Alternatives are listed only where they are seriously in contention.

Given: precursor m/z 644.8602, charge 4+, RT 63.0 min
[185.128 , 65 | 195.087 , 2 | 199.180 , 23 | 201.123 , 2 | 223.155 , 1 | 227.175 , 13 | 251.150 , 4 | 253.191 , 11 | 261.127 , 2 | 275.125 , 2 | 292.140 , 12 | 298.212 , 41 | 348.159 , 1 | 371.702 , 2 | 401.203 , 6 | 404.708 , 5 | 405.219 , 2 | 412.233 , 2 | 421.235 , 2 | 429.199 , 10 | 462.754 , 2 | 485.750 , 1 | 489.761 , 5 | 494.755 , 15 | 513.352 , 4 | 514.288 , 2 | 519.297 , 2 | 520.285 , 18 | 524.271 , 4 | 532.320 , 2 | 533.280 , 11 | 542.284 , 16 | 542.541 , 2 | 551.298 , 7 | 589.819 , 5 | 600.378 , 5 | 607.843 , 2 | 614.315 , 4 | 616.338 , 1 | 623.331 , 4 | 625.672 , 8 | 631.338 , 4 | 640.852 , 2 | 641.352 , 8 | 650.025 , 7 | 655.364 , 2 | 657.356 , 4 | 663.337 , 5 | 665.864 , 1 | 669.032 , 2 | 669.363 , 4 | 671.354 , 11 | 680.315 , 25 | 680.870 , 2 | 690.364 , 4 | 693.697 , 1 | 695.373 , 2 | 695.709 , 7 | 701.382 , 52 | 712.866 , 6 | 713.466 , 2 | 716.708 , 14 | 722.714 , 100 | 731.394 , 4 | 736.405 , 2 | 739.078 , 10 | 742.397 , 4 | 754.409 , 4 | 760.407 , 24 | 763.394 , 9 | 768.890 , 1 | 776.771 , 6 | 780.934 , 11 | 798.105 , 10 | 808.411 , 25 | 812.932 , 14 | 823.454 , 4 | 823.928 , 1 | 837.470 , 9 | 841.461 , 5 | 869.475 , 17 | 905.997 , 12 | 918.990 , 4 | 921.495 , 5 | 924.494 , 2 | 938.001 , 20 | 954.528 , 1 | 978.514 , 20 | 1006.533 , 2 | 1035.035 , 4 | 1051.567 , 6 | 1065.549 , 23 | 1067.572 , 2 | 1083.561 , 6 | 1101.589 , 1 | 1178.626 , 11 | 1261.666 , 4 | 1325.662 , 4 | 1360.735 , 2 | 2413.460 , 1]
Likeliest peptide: ALLLPGHHLVTVM(ox)LSGIKC(cam)PTFR
Reliability: firm, 99%
Elemental formula: C117H194N32O29S2; Calculated mass: 2575.4131 Da; Error: -0.5 ppm; Backbone bonds with an ion: 18 of 22; Protein match: Staphylococcal nuclease domain-containing protein 1 (Snd1, Q78PY7); Neutral mass: 2575.412 Da
Interpreted peaks: y4 at 520.285; y5 at 680.315; y6 at 808.411; y6 2+ at 404.708; y7 at 921.495; y8 at 978.514; y8 2+ at 489.761; y9 at 1065.549; y9 2+ at 533.280; y10 at 1178.626; y10 2+ at 589.819; y11 at 1325.662; y11 2+ at 663.337; y12 2+ at 712.866; y13 2+ at 763.394; y14 2+ at 812.932; y14 3+ at 542.284; y15 2+ at 869.475; y16 2+ at 938.001; y16 3+ at 625.672; y17 2+ at 1006.533; y17 3+ at 671.354; y18 2+ at 1035.035; y18 3+ at 690.364; y19 2+ at 1083.561; y19 3+ at 722.714; y20 3+ at 760.407; y21 3+ at 798.105; b2 at 185.128; b3 at 298.212; y3-H2O at 405.219; y9-H2O 2+ at 524.271; y11-CH4SO at 1261.666; y11-CH4SO 2+ at 631.338; y12-CH4SO at 1360.735; y12-CH4SO 2+ at 680.870; y13-CH4SO 2+ at 731.394; y14-CH4SO 2+ at 780.934; y15-CH4SO 2+ at 837.470; y16-CH4SO 2+ at 905.997; y19-CH4SO 2+ at 1051.567; int(GH) at 195.087; int(LL-CO) at 199.180; int(VT) at 201.123; int(HL-CO) at 223.155; int(LL) at 227.175; int(HL) at 251.150; int(M(ox)L) at 261.127; int(HH) at 275.125; int(PGH) at 292.140; int(TVM(ox)) at 348.159; int(PGHH) at 429.199; int(PGHHLV) at 641.352

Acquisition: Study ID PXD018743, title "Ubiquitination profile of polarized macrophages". Taxon: Mus musculus. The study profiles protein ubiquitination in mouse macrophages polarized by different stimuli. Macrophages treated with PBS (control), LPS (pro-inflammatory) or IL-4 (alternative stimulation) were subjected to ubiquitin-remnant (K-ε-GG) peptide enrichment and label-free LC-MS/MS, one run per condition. Urea lysis, DTT reduction, iodoacetamide alkylation, trypsin digestion, C18 desalting, K-ε-GG antibody enrichment (PTMScan); nanoLC on 30 cm C18 column, Q Exactive Plus data-dependent top 10, positive mode. Experimental condition: material: macrophages; treatment: lipopolysaccharide; extract: K-ε-GG ubiquitin remnant peptide enrichment. The digesting enzyme was trypsin. Fragmentation = HCD.